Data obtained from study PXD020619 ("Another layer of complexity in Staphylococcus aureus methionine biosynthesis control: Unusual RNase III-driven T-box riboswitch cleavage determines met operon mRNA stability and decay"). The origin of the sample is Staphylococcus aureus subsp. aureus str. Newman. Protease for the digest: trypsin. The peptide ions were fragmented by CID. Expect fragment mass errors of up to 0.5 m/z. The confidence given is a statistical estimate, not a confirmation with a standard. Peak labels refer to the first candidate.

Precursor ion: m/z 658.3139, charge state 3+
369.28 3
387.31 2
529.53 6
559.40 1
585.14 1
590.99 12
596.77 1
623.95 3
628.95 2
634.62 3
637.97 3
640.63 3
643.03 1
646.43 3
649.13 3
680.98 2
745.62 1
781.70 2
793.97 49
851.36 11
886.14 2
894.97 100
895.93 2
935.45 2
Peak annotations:
b4-H2O: 369.28
y14-H2O+++: 590.99
y12++: 793.97
y13++: 851.36
y14-H2O++: 886.14
y14++: 894.97
Plausible peptides:
1. ALSDPEFNEQYK[Label:13C(6)15N(2)]EQMK[Label:13C(6)15N(2)] [fairly high]
Elemental formula: C73[13C]12H129N17[15N]4O30S | Bond coverage: 3 of 15 | Protein's organism: Staphylococcus aureus